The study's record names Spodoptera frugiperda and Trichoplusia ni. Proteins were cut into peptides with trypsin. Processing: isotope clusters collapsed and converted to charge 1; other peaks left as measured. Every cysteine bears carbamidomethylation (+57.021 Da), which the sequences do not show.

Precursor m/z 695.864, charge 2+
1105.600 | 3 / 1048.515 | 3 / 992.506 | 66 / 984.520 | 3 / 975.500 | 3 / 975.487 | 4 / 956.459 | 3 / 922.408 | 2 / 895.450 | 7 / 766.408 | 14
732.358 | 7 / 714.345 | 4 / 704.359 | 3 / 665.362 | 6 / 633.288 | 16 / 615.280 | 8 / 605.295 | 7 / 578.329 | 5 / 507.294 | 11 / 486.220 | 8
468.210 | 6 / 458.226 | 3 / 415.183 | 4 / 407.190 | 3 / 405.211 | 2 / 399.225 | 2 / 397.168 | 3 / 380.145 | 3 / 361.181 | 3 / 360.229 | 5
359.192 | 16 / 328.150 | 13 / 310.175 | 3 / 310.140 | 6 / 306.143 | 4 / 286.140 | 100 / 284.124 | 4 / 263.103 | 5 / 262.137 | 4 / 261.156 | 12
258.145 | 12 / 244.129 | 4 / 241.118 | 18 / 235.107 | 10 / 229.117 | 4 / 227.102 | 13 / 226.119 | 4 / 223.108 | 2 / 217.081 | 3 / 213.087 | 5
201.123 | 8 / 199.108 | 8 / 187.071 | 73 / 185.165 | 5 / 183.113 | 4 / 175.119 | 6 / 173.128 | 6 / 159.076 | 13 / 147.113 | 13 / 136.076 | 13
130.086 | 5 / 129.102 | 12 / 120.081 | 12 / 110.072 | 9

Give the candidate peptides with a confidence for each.
DAVIPETSAFVNK
Estimated confidence: near certain, 99%

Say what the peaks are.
{"y1": 147.113, "y2": 261.156, "y4": 507.294, "y5": 578.329, "y6": 665.362, "y7": 766.408, "y8": 895.450, "y9": 992.506, "b2": 187.071, "b3": 286.140, "b4": 399.225, "y1-18": 129.102, "y1-17": 130.086, "y2-17": 244.129, "y9-17": 975.487, "a2": 159.076, "a3": 258.145, "internal-PE-28": 199.108, "internal-PE": 227.102, "internal-SAF": 306.143, "internal-PET-18": 310.140, "internal-PET": 328.150, "internal-SAFV": 405.211, "internal-TSAF": 407.190, "internal-PETS": 415.183, "internal-PETSA": 486.220, "internal-PETSAF": 633.288, "immonium F": 120.081}

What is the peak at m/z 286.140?
m/z 286.140: b3, the first 3 residues (DAV), charge 1+.

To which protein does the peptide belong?
SFRICE_021755 (LOC118269919, A0A2H1WE07, Spodoptera frugiperda), residues 61 to 73.

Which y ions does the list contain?
y1, y2, y4, y5, y6, y7, y8 and y9.